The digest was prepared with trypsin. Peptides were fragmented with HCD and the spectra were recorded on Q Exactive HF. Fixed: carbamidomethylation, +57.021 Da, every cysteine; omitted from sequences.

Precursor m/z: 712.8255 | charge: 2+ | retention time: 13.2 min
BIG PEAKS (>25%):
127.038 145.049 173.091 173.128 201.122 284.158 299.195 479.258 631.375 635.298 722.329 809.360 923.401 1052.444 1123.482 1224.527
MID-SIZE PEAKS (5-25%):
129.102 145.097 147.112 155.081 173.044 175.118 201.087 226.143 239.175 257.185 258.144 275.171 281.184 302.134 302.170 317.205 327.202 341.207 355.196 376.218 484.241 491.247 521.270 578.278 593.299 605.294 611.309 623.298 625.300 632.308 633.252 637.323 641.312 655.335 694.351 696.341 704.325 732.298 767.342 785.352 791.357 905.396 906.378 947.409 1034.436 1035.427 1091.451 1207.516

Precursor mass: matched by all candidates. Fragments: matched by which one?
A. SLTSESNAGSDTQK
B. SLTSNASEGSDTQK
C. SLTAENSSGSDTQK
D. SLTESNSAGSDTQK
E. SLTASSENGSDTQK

C; SLTAENSSGSDTQK. Matches among the b and y ions: 10 for A, 10 for B, 14 for C, 10 for D and 11 for E.

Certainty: 0.99
Labelled peaks:
a2 173.13
y9 923.40
b2 201.12
y8 809.36
y10 1052.44
y11 1123.48
int TA 173.09
y7 722.33
b3-H2O 284.16
y12 1224.53
y6 635.30
b4-H2O 355.20
int TA-CO 145.10
b3 302.17
y3 376.22
y10-NH3 1035.43
y10-H2O 1034.44
y1 147.11
y1-H2O 129.10
int TAE 302.13
y9-NH3 906.38
y9-H2O 905.40
y4 491.25
b5-H2O 484.24
y2 275.17
y2-NH3 258.14
int TA-H2O 155.08
y5 578.28
y8-H2O 791.36
int AE 201.09